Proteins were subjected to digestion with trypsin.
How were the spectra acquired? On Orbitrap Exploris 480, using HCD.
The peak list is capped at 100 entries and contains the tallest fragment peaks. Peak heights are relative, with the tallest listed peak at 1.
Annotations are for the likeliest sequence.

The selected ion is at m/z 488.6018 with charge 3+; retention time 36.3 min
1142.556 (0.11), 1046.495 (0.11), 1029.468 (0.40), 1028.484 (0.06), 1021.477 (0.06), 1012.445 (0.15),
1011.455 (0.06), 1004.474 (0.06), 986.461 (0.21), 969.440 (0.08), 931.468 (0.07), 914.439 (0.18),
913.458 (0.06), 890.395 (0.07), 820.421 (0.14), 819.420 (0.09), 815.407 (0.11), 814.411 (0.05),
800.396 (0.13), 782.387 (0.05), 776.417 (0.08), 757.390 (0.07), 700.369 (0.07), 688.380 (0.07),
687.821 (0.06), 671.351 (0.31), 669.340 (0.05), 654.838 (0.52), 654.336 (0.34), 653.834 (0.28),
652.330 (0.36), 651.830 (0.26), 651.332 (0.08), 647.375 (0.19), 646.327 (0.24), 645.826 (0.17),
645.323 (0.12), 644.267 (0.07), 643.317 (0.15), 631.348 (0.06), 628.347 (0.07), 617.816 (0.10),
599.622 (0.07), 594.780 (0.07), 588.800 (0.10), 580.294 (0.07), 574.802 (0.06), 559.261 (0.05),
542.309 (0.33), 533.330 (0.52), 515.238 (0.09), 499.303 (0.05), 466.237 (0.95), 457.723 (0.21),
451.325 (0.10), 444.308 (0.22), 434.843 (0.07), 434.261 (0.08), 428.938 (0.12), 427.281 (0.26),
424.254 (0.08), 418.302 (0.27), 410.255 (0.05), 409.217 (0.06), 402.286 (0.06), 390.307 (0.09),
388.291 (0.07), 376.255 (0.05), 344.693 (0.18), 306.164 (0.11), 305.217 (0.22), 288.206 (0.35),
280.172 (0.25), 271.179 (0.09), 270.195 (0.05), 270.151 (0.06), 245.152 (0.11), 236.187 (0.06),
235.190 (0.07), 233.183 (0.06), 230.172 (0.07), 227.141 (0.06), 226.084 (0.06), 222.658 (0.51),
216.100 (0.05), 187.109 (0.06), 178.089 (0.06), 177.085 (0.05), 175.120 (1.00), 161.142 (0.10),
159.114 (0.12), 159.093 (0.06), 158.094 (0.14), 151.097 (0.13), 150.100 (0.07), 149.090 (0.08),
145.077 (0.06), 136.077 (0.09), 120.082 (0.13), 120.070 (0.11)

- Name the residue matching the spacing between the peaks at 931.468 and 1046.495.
  The difference is 115.027, which corresponds to aspartate (D), residue mass 115.027.

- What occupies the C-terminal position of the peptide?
  R, that is, arginine.

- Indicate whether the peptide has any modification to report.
  Yes. To be listed: a TMTpro tag on the N-terminus.

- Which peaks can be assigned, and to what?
  y(1) (175.120), y(2) (288.206), y(3) (444.308), y(3)^2 (222.658), y(4)^2 (280.172), y(5) (688.380), y(5)^2 (344.693), y(6)^2 (409.217), y(7) (931.468), y(7)^2 (466.237), y(8) (1046.495), b(1) (418.302), b(2) (533.330), b(3) (647.375), b(4) (776.417), b(7)^2 (588.800), y(1)-NH3 (158.094), y(2)-H2O (270.195), y(2)-NH3 (271.179), y(3)-NH3 (427.281), y(4)-NH3 (542.309), y(5)-NH3 (671.351), y(6)-NH3 (800.396), y(7)-H2O (913.458), y(7)-NH3 (914.439), y(7)-NH3^2 (457.723), y(8)-H2O (1028.484), y(8)-NH3 (1029.468), y(8)-NH3^2 (515.238), a(1) (390.307), cleaved tag (305.217)

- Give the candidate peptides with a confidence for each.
    [TMTpro]-LDNEEDRLR, probability 0.99

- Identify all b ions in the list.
  b1, b2, b3, b4 and b7.

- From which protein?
  G protein-coupled receptor kinase 3 (Grk3, Q3UYH7), residues 95 to 103.

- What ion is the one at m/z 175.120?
  At m/z 175.120 the ion is y(1), which denotes the last residue (R), charge 1+.